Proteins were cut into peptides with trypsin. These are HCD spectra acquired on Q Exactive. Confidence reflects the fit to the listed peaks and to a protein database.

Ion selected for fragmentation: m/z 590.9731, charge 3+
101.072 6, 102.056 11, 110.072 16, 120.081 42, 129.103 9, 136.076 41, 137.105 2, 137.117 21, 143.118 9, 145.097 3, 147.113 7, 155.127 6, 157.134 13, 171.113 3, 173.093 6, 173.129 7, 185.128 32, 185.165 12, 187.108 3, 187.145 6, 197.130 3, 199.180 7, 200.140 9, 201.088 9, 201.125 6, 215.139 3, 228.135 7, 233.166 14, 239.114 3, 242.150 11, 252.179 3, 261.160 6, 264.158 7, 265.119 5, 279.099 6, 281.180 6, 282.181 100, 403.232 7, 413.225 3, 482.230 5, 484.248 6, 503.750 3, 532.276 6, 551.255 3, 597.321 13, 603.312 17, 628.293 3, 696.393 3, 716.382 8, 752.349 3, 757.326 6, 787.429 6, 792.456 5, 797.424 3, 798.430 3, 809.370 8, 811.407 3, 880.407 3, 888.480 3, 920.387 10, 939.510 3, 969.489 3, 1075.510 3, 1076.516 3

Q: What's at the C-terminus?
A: Arginine (R)

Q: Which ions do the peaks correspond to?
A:
| m/z | ion |
|---|---|
| 185.128 | y1 +R(+10) |
| 282.181 | y2 +P |
| 484.248 | y4 +SD |
| 597.321 | y5 +L |
| 696.393 | y6 +V |
| 811.407 | y7 +D |
| 413.225 | b3 +FK(+8)E |
| 797.424 | b7 |
| 1075.510 | b9 +YD |
| 173.093 | internal-AE-CO |
| 173.129 | internal-LS-CO |
| 201.088 | internal-AE |
| 201.125 | internal-LS |
| 279.099 | internal-YD |
| 102.056 | immonium E |
| 120.081 | immonium F |
| 136.076 | immonium Y |
| 1076.516 | b9 13C |

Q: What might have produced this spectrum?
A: FK(+8)EIAEAYDVLSDPR(+10) [99%]

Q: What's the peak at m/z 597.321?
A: m/z 597.321 is labelled y5, which refers to the last 5 residues (LSDPR), charge 1+.

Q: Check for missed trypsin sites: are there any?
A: It has none.

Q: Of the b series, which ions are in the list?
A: b3, b7 and b9.

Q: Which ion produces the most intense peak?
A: m/z 282.181 corresponds to y2, i.e. the last 2 residues (PR), charge 1+.